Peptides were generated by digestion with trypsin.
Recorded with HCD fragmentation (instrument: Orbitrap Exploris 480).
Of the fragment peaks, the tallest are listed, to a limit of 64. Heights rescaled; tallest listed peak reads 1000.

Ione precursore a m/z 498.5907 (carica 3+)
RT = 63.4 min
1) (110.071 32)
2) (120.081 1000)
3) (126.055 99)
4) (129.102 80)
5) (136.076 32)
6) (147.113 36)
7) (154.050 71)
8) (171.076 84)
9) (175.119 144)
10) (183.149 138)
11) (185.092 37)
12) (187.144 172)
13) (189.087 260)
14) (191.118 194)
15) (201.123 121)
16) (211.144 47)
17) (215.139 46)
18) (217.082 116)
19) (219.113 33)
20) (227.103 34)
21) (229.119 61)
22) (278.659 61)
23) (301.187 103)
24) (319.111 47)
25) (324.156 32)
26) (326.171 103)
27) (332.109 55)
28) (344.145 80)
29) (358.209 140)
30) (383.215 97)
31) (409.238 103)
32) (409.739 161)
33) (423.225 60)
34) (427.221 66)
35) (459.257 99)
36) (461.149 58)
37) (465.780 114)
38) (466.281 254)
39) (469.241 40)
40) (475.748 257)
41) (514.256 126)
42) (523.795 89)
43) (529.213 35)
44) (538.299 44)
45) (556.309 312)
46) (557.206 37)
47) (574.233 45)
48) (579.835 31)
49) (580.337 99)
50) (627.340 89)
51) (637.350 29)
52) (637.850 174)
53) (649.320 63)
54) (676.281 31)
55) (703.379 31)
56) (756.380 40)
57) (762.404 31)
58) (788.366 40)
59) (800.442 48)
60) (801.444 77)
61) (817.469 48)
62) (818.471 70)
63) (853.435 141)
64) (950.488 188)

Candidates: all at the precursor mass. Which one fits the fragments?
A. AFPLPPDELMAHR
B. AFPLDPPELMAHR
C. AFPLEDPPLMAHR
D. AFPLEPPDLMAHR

Option B. Number of matched b and y ions: 6 for A, 10 for B, 5 for C and 5 for D.

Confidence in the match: almost certain, 99%
Peak identities:
- 110.071: H immonium
- 120.081: F immonium
- 175.119: y1
- 191.118: a2
- 219.113: b2
- 324.156: internal PPE
- 326.171: internal PLD
- 383.215: y3
- 423.225: internal PLDP
- 427.221: y7²⁺
- 475.748: y8²⁺
- 514.256: y4
- 627.340: y5
- 649.320: internal PLDPPE
- 756.380: y6
- 853.435: y7
- 950.488: y8